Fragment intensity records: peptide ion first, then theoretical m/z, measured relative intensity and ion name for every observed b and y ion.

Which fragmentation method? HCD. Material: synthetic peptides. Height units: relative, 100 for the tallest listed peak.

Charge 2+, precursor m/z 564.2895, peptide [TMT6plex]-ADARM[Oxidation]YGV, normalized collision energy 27
175.108 7 y_2
301.207 6 b_1
322.190 12 b_4²⁺
338.171 5 y_3
395.708 10 b_5²⁺
416.234 100 b_2
477.239 8 b_6²⁺
485.206 3 y_4
487.271 2 b_3
505.750 10 b_7²⁺
643.372 4 b_4
712.345 44 y_6
827.372 2 y_7

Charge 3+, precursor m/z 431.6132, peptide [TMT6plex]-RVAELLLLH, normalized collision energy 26
156.077 64 y_1
269.161 6 y_2
343.213 4 b_4²⁺
382.245 1 y_3
399.755 7 b_5²⁺
456.297 46 b_6²⁺
495.329 2 y_4
512.839 100 b_7²⁺
569.381 48 b_8²⁺
608.413 1 y_5
798.503 3 b_5
911.588 13 b_6
1024.672 15 b_7

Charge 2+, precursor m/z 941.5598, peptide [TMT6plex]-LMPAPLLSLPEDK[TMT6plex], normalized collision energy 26
343.254 34 b_1
376.276 47 y_1
474.295 100 b_2
491.303 9 y_2
571.348 3 b_3
620.871 4 y_9²⁺
642.385 30 b_4
704.916 7 y_11²⁺
717.398 52 y_4
770.436 9 y_12²⁺
830.482 7 y_5
852.521 7 b_6
917.514 17 y_6
965.606 11 b_7
1030.598 7 y_7
1052.638 7 b_8
1165.722 18 b_9
1240.735 25 y_9
1311.772 4 y_10
1391.817 5 b_11
1408.825 61 y_11
1506.844 18 b_12
1539.865 11 y_12

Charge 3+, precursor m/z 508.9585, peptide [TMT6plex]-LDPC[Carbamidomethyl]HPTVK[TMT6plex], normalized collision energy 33
337.226 37 y_4²⁺
343.254 5 b_1
376.276 26 y_1
405.755 11 y_5²⁺
426.715 11 b_5²⁺
458.281 90 b_2
475.344 31 y_2
485.771 1 y_6²⁺
534.297 28 y_7²⁺
555.334 8 b_3
576.392 37 y_3
673.445 100 y_4
715.365 62 b_4
852.424 22 b_5

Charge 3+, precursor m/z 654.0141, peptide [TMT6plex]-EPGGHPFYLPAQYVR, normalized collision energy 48
175.119 33 y_1
274.187 5 y_2
354.187 30 b_5²⁺
359.213 91 b_1
402.714 3 b_6²⁺
437.251 5 y_3
456.266 4 b_2
476.248 5 b_7²⁺
513.287 23 b_3
557.780 2 b_8²⁺
565.309 5 y_4
570.308 100 b_4
636.346 7 y_5
707.367 28 b_5
733.399 41 y_6
846.483 9 y_7
1009.547 10 y_8
1156.615 6 y_9
1253.668 4 y_10